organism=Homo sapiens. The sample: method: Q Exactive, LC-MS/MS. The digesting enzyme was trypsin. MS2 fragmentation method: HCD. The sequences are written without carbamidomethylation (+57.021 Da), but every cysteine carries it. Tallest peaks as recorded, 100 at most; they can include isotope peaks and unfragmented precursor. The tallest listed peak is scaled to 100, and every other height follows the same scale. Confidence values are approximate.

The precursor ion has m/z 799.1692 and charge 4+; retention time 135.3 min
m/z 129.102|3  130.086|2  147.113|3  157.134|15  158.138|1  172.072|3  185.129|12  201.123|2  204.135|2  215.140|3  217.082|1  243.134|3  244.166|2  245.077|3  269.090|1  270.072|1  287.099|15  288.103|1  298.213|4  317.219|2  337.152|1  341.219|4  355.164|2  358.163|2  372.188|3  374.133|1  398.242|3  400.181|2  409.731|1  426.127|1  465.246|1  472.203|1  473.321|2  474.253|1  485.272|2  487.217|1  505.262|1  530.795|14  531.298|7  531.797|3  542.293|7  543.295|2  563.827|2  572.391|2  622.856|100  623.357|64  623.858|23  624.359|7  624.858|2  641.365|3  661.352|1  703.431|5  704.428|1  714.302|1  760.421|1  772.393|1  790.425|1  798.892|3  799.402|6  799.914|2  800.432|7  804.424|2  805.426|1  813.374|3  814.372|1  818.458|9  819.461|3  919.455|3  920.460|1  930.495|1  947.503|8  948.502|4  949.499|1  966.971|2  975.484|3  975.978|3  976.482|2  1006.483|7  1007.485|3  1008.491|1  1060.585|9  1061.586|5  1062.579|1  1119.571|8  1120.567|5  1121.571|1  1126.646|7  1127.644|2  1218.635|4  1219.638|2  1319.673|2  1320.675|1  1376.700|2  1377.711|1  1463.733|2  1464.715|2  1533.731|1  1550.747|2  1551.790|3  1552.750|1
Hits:
  [Acetyl]-GIEGTYADLCTNKDLKKAILEDMVRLGK (prob. 90%)
PTMs: acetylation on the N-terminus
Calculated mass: 3192.6523 Da
Bonds covered: 10 of 27
Protein match: Long-chain-fatty-acid--CoA ligase 6 (ACSL6, Q9UKU0)
Order not shown by the fragments: G1-K17, A18-I19
Assigned peaks: 129.102 [y1-H2O], 130.086 [y1-NH3], 147.113 [y1], 185.129 [a2], 204.135 [y2], 215.140 [int(IE-CO)], 217.082 [int(ED-CO)], 243.134 [int(IE)], 245.077 [int(ED)], 298.213 [int(AIL)], 317.219 [y3], 358.163 [int(LED)], 409.731 [y7 2+], 465.246 [y8-H2O 2+], 473.321 [y4], 474.253 [y8 2+], 530.795 [y9 2+], 531.298 [y9 2+ isotope], 531.797 [y9 2+ 2nd isotope], 572.391 [y5], 622.856 [y11 2+], 623.357 [y11 2+ isotope], 623.858 [y11 2+ 2nd isotope], 624.359 [y11 2+ 3rd isotope], 703.431 [y6], 818.458 [y7], 819.461 [y7 isotope], 947.503 [y8], 948.502 [y8 isotope], 949.499 [y8 2nd isotope], 966.971 [b17-NH3 2+], 975.484 [b17 2+], 975.978 [b17 2+ isotope], 976.482 [b17 2+ 2nd isotope], 1060.585 [y9], 1061.586 [y9 isotope]